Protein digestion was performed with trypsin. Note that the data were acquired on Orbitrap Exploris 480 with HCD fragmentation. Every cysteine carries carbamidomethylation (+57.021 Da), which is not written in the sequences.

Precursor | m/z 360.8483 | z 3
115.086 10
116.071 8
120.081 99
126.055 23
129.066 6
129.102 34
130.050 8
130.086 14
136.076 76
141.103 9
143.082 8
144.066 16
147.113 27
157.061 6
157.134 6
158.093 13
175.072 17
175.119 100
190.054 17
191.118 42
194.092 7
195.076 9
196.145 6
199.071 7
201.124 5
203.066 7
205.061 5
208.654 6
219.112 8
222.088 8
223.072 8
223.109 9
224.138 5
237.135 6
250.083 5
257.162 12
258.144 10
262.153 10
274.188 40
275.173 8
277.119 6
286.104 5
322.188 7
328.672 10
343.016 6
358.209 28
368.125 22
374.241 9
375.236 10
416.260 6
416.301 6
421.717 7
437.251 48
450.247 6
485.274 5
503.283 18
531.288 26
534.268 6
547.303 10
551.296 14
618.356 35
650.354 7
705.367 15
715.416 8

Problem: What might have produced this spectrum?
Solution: DSYPSDLKR
Estimated probability: 95%

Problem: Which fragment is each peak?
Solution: {"175.119": "y1", "416.301": "y3", "208.654": "y3++", "618.356": "y5", "715.416": "y6", "358.209": "y6++", "203.066": "b2", "158.093": "y1-NH3", "257.162": "y4-H2O++", "175.072": "a2", "136.076": "imm Y"}

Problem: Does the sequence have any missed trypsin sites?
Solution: The enzyme failed to cut after K8, giving a count of 1.

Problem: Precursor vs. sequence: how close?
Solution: We calculate m/z 360.8489, so the error is -1.5 ppm.